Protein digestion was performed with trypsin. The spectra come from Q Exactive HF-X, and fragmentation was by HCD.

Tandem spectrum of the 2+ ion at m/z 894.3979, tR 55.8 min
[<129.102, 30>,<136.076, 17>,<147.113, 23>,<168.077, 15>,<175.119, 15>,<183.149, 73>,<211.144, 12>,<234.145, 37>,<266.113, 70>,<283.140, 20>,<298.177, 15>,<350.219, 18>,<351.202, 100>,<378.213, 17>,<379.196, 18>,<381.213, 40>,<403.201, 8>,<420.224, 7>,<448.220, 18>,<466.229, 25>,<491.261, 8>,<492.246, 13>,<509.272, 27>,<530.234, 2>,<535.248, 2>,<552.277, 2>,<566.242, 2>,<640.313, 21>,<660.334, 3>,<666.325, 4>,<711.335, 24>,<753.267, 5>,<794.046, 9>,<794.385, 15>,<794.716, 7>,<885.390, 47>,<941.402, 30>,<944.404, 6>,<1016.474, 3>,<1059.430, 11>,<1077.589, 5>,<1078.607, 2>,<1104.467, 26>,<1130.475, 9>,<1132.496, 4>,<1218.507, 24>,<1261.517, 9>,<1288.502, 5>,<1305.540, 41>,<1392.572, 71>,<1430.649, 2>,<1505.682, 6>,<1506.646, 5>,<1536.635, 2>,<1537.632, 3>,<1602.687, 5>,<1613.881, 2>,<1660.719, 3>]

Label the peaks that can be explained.
* 147.113 = y1
* 234.145 = y2
* 381.213 = y3
* 509.272 = y4
* 640.313 = y5
* 941.402 = y8
* 1104.467 = y9
* 1218.507 = y10
* 1305.540 = y11
* 1392.572 = y12
* 283.140 = b3
* 129.102 = y1-H2O
* 491.261 = y4-H2O
* 492.246 = y4-NH3
* 168.077 = b2-H2O
* 266.113 = b3-NH3
* 378.213 = b4-H2O
* 379.196 = b4-NH3
* 466.229 = b5-NH3
* 552.277 = b6-H2O
* 666.325 = b7-H2O
* 944.404 = b9-H2O
* 1059.430 = b10-H2O
* 1130.475 = b11-H2O
* 1261.517 = b12-H2O
* 1536.635 = b14-H2O
* 1537.632 = b14-NH3
* 885.390 = prec-H2O++
* 183.149 = int PI-CO
* 211.144 = int PI
* 298.177 = int PIS
* 136.076 = imm(Y)

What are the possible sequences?
QGPISSNYDDAMQFSK
Conf.: confident, 99%